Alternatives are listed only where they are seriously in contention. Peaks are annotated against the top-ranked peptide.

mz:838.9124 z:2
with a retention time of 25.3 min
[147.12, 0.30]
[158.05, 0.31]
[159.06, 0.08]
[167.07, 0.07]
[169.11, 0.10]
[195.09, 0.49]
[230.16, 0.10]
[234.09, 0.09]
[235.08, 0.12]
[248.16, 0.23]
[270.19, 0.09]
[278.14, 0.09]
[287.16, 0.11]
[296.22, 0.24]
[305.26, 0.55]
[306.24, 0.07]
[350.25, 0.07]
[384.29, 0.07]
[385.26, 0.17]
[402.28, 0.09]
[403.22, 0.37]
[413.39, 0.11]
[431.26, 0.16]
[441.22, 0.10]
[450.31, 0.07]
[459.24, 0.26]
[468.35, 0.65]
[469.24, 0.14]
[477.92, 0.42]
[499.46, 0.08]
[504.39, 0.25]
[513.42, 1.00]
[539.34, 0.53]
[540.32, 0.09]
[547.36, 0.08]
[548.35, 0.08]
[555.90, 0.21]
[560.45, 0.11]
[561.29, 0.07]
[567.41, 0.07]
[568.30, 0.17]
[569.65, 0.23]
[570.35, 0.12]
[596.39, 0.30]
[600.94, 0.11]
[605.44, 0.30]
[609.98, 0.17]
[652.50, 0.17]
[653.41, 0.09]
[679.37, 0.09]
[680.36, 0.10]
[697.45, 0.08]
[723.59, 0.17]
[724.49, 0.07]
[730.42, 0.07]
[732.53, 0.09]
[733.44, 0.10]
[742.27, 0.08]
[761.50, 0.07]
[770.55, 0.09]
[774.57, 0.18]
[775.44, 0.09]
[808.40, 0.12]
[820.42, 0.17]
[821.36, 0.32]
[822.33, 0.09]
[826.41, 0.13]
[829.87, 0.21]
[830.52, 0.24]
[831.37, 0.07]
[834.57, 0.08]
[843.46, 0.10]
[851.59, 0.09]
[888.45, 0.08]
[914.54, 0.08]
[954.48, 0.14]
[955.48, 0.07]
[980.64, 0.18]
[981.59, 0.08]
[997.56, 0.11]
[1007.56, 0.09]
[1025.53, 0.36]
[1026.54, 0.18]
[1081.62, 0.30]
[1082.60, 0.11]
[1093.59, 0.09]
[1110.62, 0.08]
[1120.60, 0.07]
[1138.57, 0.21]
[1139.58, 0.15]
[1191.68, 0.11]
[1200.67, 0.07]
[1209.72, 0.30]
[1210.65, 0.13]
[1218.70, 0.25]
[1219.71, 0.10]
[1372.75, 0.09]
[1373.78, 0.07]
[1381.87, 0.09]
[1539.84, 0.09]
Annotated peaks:
147.12,y1
167.07,a2
195.09,b2
248.16,y2
278.14,b3-H2O
296.22,b3
305.26,y3
431.26,a4
441.22,b4-H2O
450.31,y4-H2O
459.24,b4
468.35,y4
469.24,y4 iso1
477.92,b8^2
513.42,b9^2
539.34,y5
540.32,y5 iso1
568.30,a5
596.39,b5
605.44,b11^2
609.98,y11^2
652.50,y6
653.41,y6 iso1
679.37,b6-H2O
697.45,b6
723.59,y7
724.49,y7 iso1
761.50,y14-H2O^2
770.55,y14^2
808.40,b7-H2O
826.41,b7
829.87,p-H2O^2
834.57,y8-NH3
851.59,y8
954.48,b8
955.48,b8 iso1
980.64,y9
981.59,y9 iso1
997.56,a9
1007.56,b9-H2O
1025.53,b9
1026.54,b9 iso1
1081.62,y10
1082.60,y10 iso1
1110.62,a10
1120.60,b10-H2O
1138.57,b10
1139.58,b10 iso1
1191.68,b11-H2O
1200.67,y11-H2O
1209.72,b11
1210.65,b11 iso1
1218.70,y11
1219.71,y11 iso1
1372.75,b12
1373.78,b12 iso1
1381.87,y12
1539.84,y14
Peptide call: HGTYHTEQAIAYGTK (prob. 0.99)
Modifications: none; Chemical formula: C74H109N21O24; Calculated monoisotopic mass: 1675.7954 Da; Backbone bonds with an ion: 14 of 14; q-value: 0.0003; Protein match: Succinate--CoA ligase [ADP-forming] subunit alpha, mitochondrial (Tb03.48O8.710, Q582T6); Position in protein: 26-40; Stretches of unproven order: none

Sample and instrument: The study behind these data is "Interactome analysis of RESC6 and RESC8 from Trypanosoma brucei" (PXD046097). This sample is of Trypanosoma brucei origin. The study asks how the organizer protein RESC14 shapes protein interactions within the RNA editing substrate binding complex in Trypanosoma brucei mitochondria. RESC6 and RESC8 were TurboID-tagged in a RESC14 RNAi background, biotinylated mitochondrial proteins were pulled down with streptavidin, and the parental 29-13 cells served as the negative control. Experimental condition: strain: procyclic form 29-13; material: mitochondrial extract; extract: streptavidin pulldown of biotinylated proteins; genotype: RESC8-TurboID, RESC14 RNAi. Proteins were subjected to digestion with trypsin. Recorded with HCD fragmentation (instrument: Orbitrap Fusion Lumos). Fragments were measured at unit resolution, so match them within 0.5 m/z.